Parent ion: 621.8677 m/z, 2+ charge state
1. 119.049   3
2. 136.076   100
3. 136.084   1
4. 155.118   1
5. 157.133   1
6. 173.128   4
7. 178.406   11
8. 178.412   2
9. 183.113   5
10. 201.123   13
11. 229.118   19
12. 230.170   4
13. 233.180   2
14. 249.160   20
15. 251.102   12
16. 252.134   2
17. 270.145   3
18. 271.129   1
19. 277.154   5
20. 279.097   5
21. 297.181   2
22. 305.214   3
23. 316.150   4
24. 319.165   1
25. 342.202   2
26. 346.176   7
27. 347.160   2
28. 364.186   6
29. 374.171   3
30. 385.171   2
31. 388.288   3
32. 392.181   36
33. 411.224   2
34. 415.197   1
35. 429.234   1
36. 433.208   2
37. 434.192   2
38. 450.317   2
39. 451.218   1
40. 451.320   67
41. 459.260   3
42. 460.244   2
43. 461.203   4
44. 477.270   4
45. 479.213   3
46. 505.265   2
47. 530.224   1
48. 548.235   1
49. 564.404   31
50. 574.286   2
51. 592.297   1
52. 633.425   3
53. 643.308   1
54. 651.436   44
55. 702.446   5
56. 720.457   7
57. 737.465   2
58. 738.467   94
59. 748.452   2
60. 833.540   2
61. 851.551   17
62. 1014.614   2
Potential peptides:
1) LDYLSSLK(+304.21) (confidence 99%)
Mods: a TMTpro tag on K8; Calculated monoisotopic mass: 1241.7192 Da; Precursor mass error: +1.3 ppm; Bond coverage: 6 of 7; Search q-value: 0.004; Protein: Amino acid transporter heavy chain SLC3A2 (SLC3A2, P08195); Organism: Homo sapiens; Observed mass: 1241.721 Da; Order not fixed by the main ion series: L1-D2
Identified fragments:
ion	m/z
imm Y	136.076
y4	738.467
y1	451.320
y3	651.436
b3	392.181
y2	564.404
internal YL-CO	249.160
b2	229.118
y5	851.551
a2	201.123
internal DY-CO	251.102
y4-H2O	720.457
a3	364.186
internal YL	277.154
internal DY	279.097
a4	477.270
cleaved tag	305.214
internal DYLS	479.213
b3-H2O	374.171
y3-H2O	633.425
y6	1014.614
y5-H2O	833.540
b4	505.265
b5-H2O	574.286
internal YLSS	451.218
b5	592.297

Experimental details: Sample species: Homo sapiens. Proteins were subjected to digestion with trypsin. Spectra were recorded on Orbitrap Fusion Lumos using HCD fragmentation.